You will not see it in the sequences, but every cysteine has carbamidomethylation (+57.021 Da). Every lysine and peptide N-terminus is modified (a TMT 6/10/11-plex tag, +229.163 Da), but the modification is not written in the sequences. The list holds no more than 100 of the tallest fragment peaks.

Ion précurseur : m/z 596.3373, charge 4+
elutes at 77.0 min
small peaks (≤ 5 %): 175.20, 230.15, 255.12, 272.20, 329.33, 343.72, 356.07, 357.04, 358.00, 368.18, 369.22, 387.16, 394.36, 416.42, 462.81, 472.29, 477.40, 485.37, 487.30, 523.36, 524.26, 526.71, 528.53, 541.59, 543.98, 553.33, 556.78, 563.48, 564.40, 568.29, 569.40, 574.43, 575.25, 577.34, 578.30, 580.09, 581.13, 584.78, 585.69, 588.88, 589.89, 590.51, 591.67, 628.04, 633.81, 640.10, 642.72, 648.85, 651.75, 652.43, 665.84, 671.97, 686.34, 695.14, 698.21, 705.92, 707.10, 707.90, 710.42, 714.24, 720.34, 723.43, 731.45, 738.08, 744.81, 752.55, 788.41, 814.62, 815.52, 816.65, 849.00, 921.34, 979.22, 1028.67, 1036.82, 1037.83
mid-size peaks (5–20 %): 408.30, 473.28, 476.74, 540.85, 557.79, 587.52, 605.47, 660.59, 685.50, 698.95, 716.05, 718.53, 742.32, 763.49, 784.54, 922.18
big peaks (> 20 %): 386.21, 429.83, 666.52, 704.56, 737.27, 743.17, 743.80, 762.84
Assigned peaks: y2+ +PR (272.20); y3+ +N (386.21); y5++ +KD (429.83); y7++ +LD (543.98); y8++ +S (587.52); y10++ +QE (716.05); y11++ +H (784.54); b3+ +VKE (815.52); b3++ (408.30); b4++ +H (476.74); b7++ +QES (648.85); b9++ +LD (762.84); b11+++ +KD (666.52); b12+++ +N (704.56); y3-NH3+ (369.22); y3+ isotope (387.16); b3+ isotope (816.65)
ID: VKEHQESLDKDNPR - 99%
Chemical formula: C94[13C]12H175N26[15N]3O32
Monoisotopic mass: 2381.3272 Da
Error: -3.0 ppm
Explained intensity: 44%
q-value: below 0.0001
Taxon: Rattus norvegicus

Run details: Source organism: Rattus norvegicus. Recorded for this sample: strain: Han Wistar (RjHan:WI); time: 12 weeks on diet; diet: CDAA and CSAA animals mixed in one TMT plex. Protein cleavage by trypsin. Fragmentation was carried out by CID, with Orbitrap Fusion Lumos as the instrument. MS2 resolution: low (0.5 m/z tolerance).